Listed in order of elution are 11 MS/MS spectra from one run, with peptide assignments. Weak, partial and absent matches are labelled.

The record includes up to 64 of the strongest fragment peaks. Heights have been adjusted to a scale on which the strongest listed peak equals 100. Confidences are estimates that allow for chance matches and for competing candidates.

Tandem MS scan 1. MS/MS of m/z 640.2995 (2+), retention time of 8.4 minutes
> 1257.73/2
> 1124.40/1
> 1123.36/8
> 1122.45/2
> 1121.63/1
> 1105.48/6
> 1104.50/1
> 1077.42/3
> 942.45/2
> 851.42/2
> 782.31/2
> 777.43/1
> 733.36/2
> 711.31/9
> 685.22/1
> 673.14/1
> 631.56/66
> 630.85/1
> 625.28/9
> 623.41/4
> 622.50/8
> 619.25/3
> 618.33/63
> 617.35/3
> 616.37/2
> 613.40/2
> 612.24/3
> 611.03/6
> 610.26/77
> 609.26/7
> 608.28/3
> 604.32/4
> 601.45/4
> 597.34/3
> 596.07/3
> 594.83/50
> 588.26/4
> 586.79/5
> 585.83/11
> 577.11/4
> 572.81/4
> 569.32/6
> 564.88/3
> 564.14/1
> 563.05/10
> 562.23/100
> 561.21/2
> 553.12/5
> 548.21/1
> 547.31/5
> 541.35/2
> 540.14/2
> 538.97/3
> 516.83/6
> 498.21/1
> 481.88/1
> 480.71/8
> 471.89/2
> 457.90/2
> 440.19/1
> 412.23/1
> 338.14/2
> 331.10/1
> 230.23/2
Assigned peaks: y5 = 711.31; b3 +(+229.16)-TSE(+21.98) = 569.32; b7 = 1105.48; a7 = 1077.42; precursor-H2O++ = 631.56
Best match: (+229.16)-TSEVNC(+57.02)YR, carrying a sodium ion in place of a proton (+21.982 Da) at an undetermined site
Reliability: strong

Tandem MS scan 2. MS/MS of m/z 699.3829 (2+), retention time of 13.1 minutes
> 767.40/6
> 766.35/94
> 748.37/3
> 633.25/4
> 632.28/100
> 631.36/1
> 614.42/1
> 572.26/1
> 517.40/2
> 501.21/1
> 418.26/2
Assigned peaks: y5 = 501.21; y8 +PPA = 766.35; b4 = 632.28; y8-H2O = 748.37; b4 isotope = 633.25; y8 isotope = 767.40
Best match: (+229.16)-STVDPPAPSAGR(+14.02)
Reliability: very weak

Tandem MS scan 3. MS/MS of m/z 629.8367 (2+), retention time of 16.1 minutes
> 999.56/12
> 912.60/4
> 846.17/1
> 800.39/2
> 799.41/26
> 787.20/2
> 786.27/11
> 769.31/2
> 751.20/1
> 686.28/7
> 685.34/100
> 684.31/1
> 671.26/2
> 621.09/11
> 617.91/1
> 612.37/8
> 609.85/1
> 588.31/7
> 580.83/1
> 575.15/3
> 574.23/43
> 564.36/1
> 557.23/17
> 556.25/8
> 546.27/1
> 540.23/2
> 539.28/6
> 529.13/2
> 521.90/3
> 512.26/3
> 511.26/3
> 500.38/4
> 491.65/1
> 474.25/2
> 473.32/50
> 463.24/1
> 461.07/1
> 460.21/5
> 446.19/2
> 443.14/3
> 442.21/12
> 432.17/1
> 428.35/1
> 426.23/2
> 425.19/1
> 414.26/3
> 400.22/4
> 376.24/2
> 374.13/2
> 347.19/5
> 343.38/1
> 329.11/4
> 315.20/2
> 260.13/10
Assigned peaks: y1 +K(+229.16) = 376.24; y2 +P = 473.32; y3 +D = 588.31; y4 +P = 685.34; y5 +N = 799.41; y5++ = 400.22; y6 +L = 912.60; y7 +S = 999.56; y7++ = 500.38; b2 +MQ = 260.13; b3 +S = 347.19; b4 +L = 460.21; b5 +N = 574.23; b6 +P = 671.26; b7 +D = 786.27; b3-H2O = 329.11; b4-H2O = 442.21; b5-H2O = 556.25; b5-NH3 = 557.23; precursor-H2O++ = 621.09; b4 isotope = 461.07; y2 isotope = 474.25; b5 isotope = 575.15; y4 isotope = 686.28; b7 isotope = 787.20; y5 isotope = 800.39
Best match: MQSLNPDPK(+229.16)
Reliability: very strong
Precursor error: -0.1 ppm; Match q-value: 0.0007; Protein match: Mitoferrin-1 (Slc25a37, Q920G8); Organism: Mus musculus; Residues the ladder does not order: M1-Q2

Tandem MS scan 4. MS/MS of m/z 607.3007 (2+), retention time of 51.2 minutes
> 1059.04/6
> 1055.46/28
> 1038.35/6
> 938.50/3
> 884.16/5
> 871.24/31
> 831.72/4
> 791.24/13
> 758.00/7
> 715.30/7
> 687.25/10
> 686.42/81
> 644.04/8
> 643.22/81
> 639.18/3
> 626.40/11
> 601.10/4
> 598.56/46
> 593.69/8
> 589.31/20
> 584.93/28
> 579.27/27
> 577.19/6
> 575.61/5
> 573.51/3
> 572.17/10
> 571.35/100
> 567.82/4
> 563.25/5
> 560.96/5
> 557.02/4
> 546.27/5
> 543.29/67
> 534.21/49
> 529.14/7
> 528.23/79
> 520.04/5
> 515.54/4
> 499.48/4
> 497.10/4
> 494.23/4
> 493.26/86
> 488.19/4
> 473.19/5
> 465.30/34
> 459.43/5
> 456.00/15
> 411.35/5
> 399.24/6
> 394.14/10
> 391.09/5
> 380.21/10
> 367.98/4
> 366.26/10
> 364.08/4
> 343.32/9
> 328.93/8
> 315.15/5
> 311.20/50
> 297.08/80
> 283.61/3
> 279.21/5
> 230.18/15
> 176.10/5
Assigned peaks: y4 = 528.23; y5 +D = 643.22; y7 +ID = 871.24; b1 +(+229.16)-I = 343.32; b3 +ID = 571.35; b4 +D = 686.42; y3-NH3 = 380.21; a1 = 315.15; a3 = 543.29; precursor-H2O++ = 598.56; y4 isotope = 529.14; b3 isotope = 572.17; y5 isotope = 644.04; b4 isotope = 687.25
Best match: (+229.16)-IIDDMVEQ + a sodium ion in place of a proton (+21.982 Da) (site open)
Reliability: strong
Protein match: Mucin-7 (MUC7, Q8TAX7); Organism: Homo sapiens

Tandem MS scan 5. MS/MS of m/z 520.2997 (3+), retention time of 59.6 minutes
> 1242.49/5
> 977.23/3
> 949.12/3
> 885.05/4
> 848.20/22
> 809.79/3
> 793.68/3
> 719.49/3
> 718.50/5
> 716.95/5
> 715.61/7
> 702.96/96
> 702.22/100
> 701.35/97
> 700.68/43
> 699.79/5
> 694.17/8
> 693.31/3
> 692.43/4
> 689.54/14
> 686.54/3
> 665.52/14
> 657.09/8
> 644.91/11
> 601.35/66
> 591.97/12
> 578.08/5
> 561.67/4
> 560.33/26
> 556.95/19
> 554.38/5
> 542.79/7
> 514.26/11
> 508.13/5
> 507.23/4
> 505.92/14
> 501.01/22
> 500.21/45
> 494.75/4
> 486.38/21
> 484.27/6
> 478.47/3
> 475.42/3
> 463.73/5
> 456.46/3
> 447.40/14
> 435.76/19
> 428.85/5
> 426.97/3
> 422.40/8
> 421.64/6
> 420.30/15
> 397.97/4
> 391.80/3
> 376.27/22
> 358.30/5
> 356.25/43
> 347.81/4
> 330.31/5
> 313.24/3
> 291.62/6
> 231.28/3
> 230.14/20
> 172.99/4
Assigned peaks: y1 +K(+229.16) = 376.27; y2 +A = 447.40; y3 +I = 560.33; y4++ +E(+21.98) = 356.25; y8++ = 601.35; b5 = 848.20; b6++ +E(+21.98) = 500.21; b7++ +I = 556.95; b3-H2O = 554.38; b4-H2O = 701.35; a1 = 330.31; precursor-H2O+++ = 514.26
Best match: (+229.16)-QLTFEEIAK(+229.16) with a sodium ion in place of a proton (+21.982 Da); the site is not settled
Reliability: strong

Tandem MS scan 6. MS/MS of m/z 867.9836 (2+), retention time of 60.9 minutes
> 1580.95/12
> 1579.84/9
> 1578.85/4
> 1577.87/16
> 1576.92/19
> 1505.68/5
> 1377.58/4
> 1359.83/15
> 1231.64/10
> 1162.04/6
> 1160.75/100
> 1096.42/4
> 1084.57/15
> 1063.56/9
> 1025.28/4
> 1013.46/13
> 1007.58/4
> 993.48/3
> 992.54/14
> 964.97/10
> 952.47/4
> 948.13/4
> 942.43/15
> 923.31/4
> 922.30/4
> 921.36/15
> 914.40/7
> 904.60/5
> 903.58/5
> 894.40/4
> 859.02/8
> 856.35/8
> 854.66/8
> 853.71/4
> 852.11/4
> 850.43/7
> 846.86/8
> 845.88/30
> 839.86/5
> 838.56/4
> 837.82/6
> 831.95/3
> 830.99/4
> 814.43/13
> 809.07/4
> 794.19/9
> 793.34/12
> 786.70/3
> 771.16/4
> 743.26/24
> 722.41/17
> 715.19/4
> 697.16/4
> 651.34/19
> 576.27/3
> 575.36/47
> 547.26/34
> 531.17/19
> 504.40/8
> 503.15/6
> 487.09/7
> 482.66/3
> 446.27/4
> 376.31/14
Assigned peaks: y1 +K(+229.16) = 376.31; y2 +Q = 504.40; y3 +F = 651.34; y4 +A = 722.41; y5 +A = 793.34; y6 +Q = 921.36; y7 +A = 992.54; y8 +A = 1063.56; y9 +P = 1160.75; b3 +(+229.16)-DFT(-18.01) = 575.36; b5 +PA = 743.26; b6 +A = 814.43; b7 +Q = 942.43; b8 +A = 1013.46; b9 +A = 1084.57; b10 +F = 1231.64; y6-H2O = 903.58; a3 = 547.26; a7 = 914.40; precursor-H2O++ = 859.02; b3 isotope = 576.27; y6 isotope = 922.30; y7 isotope = 993.48
Best match: (+229.16)-DFT(-18.01)PAAQAAFQK(+229.16)
Reliability: weak
Close rivals: (+229.16)-D(-18.01)FTPAAQAAFQK(+229.16) - very weak

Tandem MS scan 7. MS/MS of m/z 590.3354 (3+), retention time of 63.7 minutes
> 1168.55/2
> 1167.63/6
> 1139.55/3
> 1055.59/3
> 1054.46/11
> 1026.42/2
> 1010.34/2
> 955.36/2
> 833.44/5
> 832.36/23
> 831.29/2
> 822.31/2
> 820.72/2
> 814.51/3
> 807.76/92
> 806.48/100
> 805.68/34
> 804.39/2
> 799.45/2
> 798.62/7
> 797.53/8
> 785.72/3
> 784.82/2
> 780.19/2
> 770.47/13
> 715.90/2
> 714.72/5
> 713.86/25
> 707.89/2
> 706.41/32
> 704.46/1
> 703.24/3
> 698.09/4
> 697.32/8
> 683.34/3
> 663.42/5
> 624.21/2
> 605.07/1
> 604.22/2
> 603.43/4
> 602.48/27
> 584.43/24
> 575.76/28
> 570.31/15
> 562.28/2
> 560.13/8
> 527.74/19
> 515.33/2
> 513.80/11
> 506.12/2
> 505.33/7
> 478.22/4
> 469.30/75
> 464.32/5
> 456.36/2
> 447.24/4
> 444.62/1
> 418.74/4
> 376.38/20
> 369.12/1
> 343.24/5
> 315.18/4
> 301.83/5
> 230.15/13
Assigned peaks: no ion series assigned
Best match: unidentified

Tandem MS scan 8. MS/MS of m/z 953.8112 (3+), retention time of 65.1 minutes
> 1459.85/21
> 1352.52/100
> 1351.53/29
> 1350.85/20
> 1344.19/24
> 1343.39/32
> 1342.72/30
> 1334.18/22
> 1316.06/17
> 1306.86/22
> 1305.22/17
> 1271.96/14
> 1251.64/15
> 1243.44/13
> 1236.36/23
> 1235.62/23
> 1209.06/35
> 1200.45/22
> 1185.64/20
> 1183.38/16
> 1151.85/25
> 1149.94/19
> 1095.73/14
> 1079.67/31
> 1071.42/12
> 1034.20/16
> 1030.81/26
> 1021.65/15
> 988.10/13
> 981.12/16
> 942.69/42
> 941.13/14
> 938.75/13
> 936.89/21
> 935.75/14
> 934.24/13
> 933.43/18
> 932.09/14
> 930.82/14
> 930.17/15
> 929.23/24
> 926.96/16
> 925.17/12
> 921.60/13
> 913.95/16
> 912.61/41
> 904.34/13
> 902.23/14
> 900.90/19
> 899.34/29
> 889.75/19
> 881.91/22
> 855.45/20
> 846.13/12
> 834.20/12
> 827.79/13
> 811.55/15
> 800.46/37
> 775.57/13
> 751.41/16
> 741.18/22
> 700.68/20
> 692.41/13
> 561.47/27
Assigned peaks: y3 +ANK(+229.16) = 561.47; y5 +TI = 775.57; y6 +N = 889.75; y14++ = 981.12; y15++ +V = 1030.81; y18++ +NNE = 1209.06; b5 = 800.46; b6 +V = 899.34; b12++ = 855.45; b18++ = 1185.64; y13++ or b13++ = 912.61
Best match: (+229.16)-NVNNEVHFFENNNFNTIANK(+229.16) with a sodium ion in place of a proton (+21.982 Da); the site is not settled
Reliability: strong

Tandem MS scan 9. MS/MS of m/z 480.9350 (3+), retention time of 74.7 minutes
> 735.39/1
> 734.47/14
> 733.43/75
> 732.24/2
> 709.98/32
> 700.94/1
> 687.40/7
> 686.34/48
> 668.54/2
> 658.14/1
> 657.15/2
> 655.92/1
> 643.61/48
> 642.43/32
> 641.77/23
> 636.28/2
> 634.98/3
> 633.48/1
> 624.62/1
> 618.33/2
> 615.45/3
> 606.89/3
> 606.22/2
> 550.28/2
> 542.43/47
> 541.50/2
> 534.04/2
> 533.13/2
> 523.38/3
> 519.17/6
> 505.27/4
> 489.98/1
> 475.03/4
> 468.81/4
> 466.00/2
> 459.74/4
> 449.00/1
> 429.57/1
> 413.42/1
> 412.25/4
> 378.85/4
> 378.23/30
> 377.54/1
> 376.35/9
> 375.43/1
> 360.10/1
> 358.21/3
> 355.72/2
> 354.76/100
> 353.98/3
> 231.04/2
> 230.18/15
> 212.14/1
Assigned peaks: y1 +K(+229.16) = 376.35; y2 +F = 523.38; y3 +Y = 686.34; y4++ +D(+21.98) = 412.25; y5++ +L = 468.81; y6++ +F = 542.43; b3 +(+229.16)-QFL = 618.33; b4++ +D(+21.98) = 378.23; y1 isotope = 377.54; y3 isotope = 687.40
Best match: (+229.16)-QFLDYFK(+229.16) with a sodium ion in place of a proton (+21.982 Da) (unlocalised)
Reliability: strong

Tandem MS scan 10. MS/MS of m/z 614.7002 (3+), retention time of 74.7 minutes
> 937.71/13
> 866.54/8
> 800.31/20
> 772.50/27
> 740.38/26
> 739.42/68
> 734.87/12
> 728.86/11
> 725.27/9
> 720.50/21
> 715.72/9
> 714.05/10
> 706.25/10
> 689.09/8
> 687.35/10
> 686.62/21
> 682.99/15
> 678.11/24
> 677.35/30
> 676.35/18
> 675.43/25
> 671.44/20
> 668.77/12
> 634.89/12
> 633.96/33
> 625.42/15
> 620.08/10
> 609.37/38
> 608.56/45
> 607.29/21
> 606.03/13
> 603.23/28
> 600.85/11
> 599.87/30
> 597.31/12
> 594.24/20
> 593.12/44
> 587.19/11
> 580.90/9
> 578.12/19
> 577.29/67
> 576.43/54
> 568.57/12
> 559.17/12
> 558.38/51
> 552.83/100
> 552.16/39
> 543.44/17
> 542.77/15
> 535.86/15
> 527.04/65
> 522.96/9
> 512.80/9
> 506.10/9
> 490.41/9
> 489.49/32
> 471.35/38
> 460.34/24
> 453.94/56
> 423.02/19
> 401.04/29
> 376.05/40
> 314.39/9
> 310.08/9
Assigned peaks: no ion series assigned
Best match: unidentified

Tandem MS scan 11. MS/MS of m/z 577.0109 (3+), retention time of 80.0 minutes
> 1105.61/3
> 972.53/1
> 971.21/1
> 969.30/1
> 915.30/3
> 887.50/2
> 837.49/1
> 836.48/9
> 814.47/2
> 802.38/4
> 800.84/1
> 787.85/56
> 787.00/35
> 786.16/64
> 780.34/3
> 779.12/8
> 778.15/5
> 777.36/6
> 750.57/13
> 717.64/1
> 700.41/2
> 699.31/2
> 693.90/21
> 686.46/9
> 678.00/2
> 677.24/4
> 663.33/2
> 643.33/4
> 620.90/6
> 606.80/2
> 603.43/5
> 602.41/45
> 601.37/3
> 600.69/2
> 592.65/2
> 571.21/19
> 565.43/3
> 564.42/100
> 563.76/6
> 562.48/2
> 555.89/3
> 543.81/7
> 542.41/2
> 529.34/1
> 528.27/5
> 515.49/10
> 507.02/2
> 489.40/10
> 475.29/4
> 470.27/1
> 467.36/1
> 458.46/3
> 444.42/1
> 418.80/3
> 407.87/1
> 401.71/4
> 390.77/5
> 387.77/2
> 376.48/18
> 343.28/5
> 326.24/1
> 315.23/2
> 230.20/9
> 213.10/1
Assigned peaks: no ion series assigned
Best match: no confident match

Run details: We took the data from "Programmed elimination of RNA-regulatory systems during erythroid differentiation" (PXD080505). Organisms in this study: Homo sapiens and Mus musculus. The sample: material: sorted blood reticulocytes; method: TMT multiplexed, SPS-MS3 with FAIMS; fraction: BPRP fraction 07. Cleavage enzyme: trypsin. The experiment used CID for fragmentation. MS2 resolution: low (0.5 m/z tolerance).